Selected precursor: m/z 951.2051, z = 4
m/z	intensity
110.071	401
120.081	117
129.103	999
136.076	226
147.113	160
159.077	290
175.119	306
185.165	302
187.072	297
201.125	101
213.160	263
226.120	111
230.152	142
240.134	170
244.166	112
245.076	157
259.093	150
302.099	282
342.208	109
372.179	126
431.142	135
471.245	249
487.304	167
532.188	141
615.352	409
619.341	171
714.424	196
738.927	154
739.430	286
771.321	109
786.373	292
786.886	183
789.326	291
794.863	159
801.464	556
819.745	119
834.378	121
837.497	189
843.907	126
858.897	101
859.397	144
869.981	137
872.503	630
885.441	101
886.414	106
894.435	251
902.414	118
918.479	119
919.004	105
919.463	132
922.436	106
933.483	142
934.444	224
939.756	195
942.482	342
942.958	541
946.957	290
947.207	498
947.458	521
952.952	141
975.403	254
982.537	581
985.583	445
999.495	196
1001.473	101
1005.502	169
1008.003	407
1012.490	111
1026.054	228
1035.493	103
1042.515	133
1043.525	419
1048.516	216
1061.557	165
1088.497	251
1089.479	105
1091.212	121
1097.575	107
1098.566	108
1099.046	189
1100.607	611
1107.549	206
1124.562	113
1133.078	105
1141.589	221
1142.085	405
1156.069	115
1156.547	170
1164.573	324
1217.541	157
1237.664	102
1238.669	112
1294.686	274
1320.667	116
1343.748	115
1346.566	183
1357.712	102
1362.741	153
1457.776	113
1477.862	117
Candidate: DADETKEWIEEKNQALNTDNYGHDLASVQALQR
Certainty: 0.99
Could also be: none close
PTMs: none
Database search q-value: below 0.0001
Protein match: Spectrin alpha chain, non-erythrocytic 1 (SPTAN1, Q13813)
Observed mass: 3800.791 Da
Order not fixed by the main ion series: D1-A2, K6-E7, L16-N17, D19-N20, A30-Q32
Peaks accounted for:
y8	872.503
y10	1100.607
y7	801.464
y17-NH3^2+	942.958
prec-NH3^4+ M+2	947.458
prec-NH3^4+ M+1	947.207
y9	985.583
y19^2+	1043.525
y5	615.352
y18^2+	1008.003
immonium H	110.071
y21^2+	1164.573
y1	175.119
b2	187.072
b7	789.326
a2	159.077
prec-NH3^4+	946.957
b3	302.099
y12	1294.686
b8	975.403
b9	1088.497
y16^2+	894.435
immonium Y	136.076
y20^2+	1107.549
y6	714.424
y18-NH3^2+	999.495
b24^3+	939.756
y20-NH3^2+	1099.046
b11	1346.566
y11^2+	619.341
y4	487.304
b13^2+	794.863
b10	1217.541
int. DE	245.076
int. EE	259.093
b14^2+ M+1	859.397
int. TK	230.152
b5	532.188
b4	431.142
y15^2+	843.907
int. IEE	372.179
y21-NH3^2+	1156.069
y13	1457.776
y29^3+	1124.562
y11 M+1	1238.669
b7-H2O	771.321
y11	1237.664
b14^2+	858.897
y16-H2O^2+	885.441

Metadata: The sample was obtained from Homo sapiens. Proteolysis was carried out with trypsin. Spectra from Q Exactive HF.